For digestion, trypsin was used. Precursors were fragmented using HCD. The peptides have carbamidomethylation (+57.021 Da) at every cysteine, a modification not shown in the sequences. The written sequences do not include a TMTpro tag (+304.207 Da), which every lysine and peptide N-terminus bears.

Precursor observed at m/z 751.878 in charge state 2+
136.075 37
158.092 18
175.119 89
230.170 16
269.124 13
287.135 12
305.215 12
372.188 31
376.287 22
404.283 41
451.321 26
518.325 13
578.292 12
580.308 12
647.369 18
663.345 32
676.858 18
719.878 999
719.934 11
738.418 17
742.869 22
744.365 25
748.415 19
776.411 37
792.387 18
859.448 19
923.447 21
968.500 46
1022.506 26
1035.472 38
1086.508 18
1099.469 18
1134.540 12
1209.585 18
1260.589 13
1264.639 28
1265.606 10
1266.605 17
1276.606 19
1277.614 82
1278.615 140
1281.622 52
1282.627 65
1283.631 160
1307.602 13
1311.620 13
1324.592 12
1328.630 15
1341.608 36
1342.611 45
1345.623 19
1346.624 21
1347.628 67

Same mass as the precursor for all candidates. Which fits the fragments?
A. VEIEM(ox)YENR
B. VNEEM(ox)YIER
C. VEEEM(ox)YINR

B. How many b and y ions does each candidate match? 4 for A, 10 for B and 4 for C.

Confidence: very strong
Explained peaks:
136.075 imm. Y
158.092 y1-17
175.119 y1
287.135 y2-17
305.215 intact tag
376.287 a1
404.283 b1
518.325 b2
580.308 y4
647.369 b3
663.345 y5-64
719.878 parent-64^2
742.869 parent-18^2
748.415 a4
776.411 b4
792.387 y6-64
859.448 b5-64
923.447 b5
1022.506 b6-64
1035.472 y8-64
1086.508 b6
1099.469 y8
1264.639 b8-64
1328.630 b8